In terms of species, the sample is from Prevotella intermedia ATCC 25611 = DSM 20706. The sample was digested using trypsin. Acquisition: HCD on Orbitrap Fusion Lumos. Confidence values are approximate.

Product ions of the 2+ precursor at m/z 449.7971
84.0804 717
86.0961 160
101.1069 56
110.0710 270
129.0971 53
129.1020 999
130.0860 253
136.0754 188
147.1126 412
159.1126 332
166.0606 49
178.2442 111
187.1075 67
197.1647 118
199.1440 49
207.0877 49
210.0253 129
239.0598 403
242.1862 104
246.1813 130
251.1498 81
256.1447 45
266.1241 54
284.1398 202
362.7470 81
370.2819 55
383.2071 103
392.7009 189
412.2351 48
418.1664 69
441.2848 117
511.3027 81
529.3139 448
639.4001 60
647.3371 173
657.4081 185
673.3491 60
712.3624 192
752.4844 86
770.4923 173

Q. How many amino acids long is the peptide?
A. It has 7 residues.

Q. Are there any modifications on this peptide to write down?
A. No modifications to list.

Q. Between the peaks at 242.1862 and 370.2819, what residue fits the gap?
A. The residue mass of lysine (K) is 128.0950, which matches the gap of 128.0957.

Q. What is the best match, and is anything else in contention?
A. KLKPWVK (confidence 0.99)

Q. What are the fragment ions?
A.
84.0804  Imm-K-17
86.0961  Imm-L/I
101.1069  a1
129.1020  y1-18
130.0860  y1-17
147.1126  y1
242.1862  b2
246.1813  y2
370.2819  b3
383.2071  internal-PWV
412.2351  internal-KPW
441.2848  prec-17(2+)
511.3027  y4-18
529.3139  y4
657.4081  y5
752.4844  b6
770.4923  y6

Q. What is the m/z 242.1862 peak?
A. The peak at m/z 242.1862 is b2: the first 2 residues (KL), charge 1+.

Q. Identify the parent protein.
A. Glycosyl hydrolase-like 10 domain-containing protein (PIOMA14_I_0515, A0A0S3UHQ8), residues 276 to 282 (not unique: other genes encoding it, 13).